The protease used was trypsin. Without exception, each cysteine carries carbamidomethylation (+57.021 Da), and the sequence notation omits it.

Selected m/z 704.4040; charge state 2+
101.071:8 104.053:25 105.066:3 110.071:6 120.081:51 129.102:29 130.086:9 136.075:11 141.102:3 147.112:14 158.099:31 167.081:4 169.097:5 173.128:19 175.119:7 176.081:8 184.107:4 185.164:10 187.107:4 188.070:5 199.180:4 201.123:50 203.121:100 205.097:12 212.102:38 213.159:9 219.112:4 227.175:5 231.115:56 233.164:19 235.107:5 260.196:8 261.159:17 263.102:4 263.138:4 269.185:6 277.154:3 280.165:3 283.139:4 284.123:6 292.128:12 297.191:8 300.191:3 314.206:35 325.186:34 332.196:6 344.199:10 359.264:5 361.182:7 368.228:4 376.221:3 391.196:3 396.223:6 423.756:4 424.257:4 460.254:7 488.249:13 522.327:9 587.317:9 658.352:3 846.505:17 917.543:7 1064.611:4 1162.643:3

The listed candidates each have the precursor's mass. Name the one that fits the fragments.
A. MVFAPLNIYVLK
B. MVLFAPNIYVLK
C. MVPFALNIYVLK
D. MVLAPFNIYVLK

B, sequence MVLFAPNIYVLK. A count of matched b and y ions gives 5 for A, 10 for B, 5 for C and 7 for D.

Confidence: very strong
Fragment annotation: 104.053 is Imm-M; 120.081 is Imm-F; 129.102 is y1-H2O; 130.086 is y1-NH3; 136.075 is Imm-Y; 147.112 is y1; 203.121 is a2; 231.115 is b2; 260.196 is y2; 283.139 is int APN; 325.186 is int PNI; 332.196 is int LFA; 344.199 is b3; 359.264 is y3; 376.221 is int IYV; 391.196 is int NIY; 396.223 is int APNI; 423.756 is y7 2+; 424.257 is y7 2+ 13C; 488.249 is int PNIY; 522.327 is y4; 587.317 is int PNIYV; 846.505 is y7; 917.543 is y8; 1064.611 is y9